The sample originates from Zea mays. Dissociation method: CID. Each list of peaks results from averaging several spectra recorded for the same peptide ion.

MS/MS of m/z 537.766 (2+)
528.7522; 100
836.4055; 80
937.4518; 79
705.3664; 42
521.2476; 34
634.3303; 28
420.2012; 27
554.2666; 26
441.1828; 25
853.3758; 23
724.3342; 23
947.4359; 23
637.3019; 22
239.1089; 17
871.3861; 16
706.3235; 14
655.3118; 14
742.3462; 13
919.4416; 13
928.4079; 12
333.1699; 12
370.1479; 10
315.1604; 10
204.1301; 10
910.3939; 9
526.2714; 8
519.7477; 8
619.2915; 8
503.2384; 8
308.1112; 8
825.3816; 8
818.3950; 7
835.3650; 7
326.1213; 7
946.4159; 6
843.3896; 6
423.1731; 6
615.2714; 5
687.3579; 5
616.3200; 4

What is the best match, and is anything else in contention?
HTMALTSEGK
ID confidence: firm, 99%

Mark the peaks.
ion	m/z
y(2) +GK	204.13
y(3) +E	333.17
y(4) +S	420.20
y(5) +T	521.25
y(6) +L	634.33
y(7) +A	705.37
y(8) +M	836.41
y(9) +T	937.45
b(2) +HT	239.11
b(3) +M	370.15
b(4) +A	441.18
b(5) +L	554.27
b(6) +T	655.31
b(7) +S	742.35
b(8) +E	871.39
b(9) +G	928.41
y(3)-H2O	315.16
y(5)-H2O	503.24
y(6)-H2O	616.32
y(7)-H2O	687.36
y(8)-H2O	818.40
y(9)-H2O	919.44
b(4)-H2O	423.17
b(6)-H2O	637.30
b(7)-H2O	724.33
b(8)-H2O	853.38
b(9)-H2O	910.39
a(5)	526.27
a(8)	843.39
p-H2O++	528.75

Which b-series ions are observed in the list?
b2, b3, b4, b5, b6, b7, b8 and b9.